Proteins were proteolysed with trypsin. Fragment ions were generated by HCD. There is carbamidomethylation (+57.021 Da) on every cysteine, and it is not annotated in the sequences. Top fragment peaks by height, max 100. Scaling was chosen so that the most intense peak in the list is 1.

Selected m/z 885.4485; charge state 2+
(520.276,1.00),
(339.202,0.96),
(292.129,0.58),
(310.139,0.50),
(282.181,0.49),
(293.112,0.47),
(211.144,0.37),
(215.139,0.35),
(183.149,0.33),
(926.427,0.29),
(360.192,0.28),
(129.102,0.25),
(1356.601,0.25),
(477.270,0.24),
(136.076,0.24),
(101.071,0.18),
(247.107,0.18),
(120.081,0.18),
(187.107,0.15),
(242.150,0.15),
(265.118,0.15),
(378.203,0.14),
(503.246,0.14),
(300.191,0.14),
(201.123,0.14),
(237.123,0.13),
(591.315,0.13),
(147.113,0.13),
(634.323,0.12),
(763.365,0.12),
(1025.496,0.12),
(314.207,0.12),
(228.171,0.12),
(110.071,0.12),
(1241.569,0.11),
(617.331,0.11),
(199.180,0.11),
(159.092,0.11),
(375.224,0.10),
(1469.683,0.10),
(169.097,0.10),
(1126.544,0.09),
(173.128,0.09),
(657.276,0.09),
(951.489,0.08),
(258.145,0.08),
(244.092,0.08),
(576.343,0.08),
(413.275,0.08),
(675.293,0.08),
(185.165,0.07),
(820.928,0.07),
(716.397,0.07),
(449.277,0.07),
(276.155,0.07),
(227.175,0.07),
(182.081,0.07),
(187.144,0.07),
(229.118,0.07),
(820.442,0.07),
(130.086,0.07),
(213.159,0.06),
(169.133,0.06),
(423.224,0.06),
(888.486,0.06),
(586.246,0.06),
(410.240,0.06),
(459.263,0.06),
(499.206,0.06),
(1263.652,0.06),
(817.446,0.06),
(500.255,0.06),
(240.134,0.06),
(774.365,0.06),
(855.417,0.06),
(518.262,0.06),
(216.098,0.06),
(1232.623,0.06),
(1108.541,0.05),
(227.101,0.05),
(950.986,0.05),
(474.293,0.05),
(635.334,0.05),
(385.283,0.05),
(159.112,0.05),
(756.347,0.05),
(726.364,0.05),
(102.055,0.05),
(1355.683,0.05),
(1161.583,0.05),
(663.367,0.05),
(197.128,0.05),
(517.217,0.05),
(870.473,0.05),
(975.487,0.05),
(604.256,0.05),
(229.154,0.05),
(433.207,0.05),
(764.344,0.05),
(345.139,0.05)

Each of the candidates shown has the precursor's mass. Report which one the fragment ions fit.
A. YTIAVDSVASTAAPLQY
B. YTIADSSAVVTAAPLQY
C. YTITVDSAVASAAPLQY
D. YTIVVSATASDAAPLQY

(D)
Compare the matched b and y ions: 8 for A, 8 for B, 8 for C and 11 for D.

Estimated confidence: 99%
Ions assigned:
- y4, 520.276
- int(PLQ), 339.202
- y2-H2O, 292.129
- y2, 310.139
- int(APL), 282.181
- y2-NH3, 293.112
- b3-H2O, 360.192
- b4, 477.270
- immonium Y, 136.076
- immonium Q, 101.071
- b2-H2O, 247.107
- b2, 265.118
- b3, 378.203
- y4-NH3, 503.246
- a2, 237.123
- y5, 591.315
- int(TIV), 314.207
- int(VSA), 258.145
- b5, 576.343
- int(TIVV), 413.275
- b7-H2O, 716.397
- a4, 449.277
- y1, 182.081
- y3, 423.224
- b9-H2O, 888.486
- int(APLQ), 410.240
- b4-H2O, 459.263
- b8-H2O, 817.446
- int(AAP), 240.134
- b13-H2O, 1232.623
- b11, 1108.541
- b12-H2O, 1161.583
- b6, 663.367
- int(ASDA), 345.139